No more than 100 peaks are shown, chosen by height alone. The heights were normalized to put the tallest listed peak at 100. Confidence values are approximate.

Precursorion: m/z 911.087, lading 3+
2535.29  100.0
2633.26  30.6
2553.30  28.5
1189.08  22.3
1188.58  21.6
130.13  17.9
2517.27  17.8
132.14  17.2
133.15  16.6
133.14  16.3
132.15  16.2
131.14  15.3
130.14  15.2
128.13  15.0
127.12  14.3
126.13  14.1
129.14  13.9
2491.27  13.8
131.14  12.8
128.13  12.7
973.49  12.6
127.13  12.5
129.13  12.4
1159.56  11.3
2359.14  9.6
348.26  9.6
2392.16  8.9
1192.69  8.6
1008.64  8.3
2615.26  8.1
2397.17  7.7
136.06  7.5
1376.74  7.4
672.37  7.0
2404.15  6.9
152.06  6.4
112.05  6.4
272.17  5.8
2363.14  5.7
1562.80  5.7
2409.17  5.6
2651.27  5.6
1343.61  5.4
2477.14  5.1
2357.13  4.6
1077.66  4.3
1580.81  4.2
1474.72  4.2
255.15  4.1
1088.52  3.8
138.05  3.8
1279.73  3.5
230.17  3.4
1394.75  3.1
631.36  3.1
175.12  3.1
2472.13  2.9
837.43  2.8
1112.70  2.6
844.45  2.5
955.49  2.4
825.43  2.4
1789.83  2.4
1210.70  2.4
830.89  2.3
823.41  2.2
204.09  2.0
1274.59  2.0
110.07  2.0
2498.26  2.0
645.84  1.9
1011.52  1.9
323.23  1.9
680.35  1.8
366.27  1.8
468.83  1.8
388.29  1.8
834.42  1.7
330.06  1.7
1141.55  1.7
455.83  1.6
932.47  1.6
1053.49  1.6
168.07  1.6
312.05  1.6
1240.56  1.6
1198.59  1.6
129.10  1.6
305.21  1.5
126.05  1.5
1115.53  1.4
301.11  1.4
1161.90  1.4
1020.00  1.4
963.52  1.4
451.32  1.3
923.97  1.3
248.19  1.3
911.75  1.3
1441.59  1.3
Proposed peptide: [TMTpro]-K[TMTpro]RDS[Phospho]DS[Phospho]DADEATPTTTPR
Chance of being right: 99%
PTMs: a TMTpro tag on the N-terminus, a TMTpro tag on K1, phosphorylation on S4 and phosphorylation on S6 | Chemical formula: C93[13C]14H179N27[15N]4O47P2 | Monoisotopic mass: 2730.2396 Da | Matched intensity: 43% | Bond coverage: 10 of 17 | Species: Rattus norvegicus | Order taken from the database: K1-D3, S4-D5, A11-T12, P13-T16
Fragment annotation:
ion	m/z
reporter ion	126.13
reporter ion	127.12
reporter ion	127.13
reporter ion	128.13
reporter ion	128.13
reporter ion	129.13
reporter ion	129.14
reporter ion	130.13
reporter ion	130.14
reporter ion	131.14
reporter ion	131.14
reporter ion	132.14
reporter ion	132.15
reporter ion	133.14
reporter ion	133.15
y1	175.12
y2-17	255.15
y2	272.17
whole tag	305.21
b5(2+)	645.84
y6	672.37
b6-98(2+)	680.35
b9-98(2+)	830.89
y8	844.45
y9-18	955.49
y9	973.49
b3	1008.64
b4-98	1077.66
y10	1088.52
y11-18	1141.55
y11	1159.56
b5-98	1192.69
y12	1274.59
y13-98	1343.61
y13	1441.59
b7-98	1474.72
b10-98	1789.83

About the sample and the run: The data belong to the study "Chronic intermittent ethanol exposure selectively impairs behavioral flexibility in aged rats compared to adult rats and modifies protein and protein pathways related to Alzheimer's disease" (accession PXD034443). The sample was taken from Rattus norvegicus. Conditions of this sample: material: hippocampus; time: aged (70 weeks old at start); extract: phosphopeptide enrichment; tmt mix: ethanol gavage and water gavage rats; fraction: 11. The proteins had been digested by trypsin. Recorded on Q Exactive HF.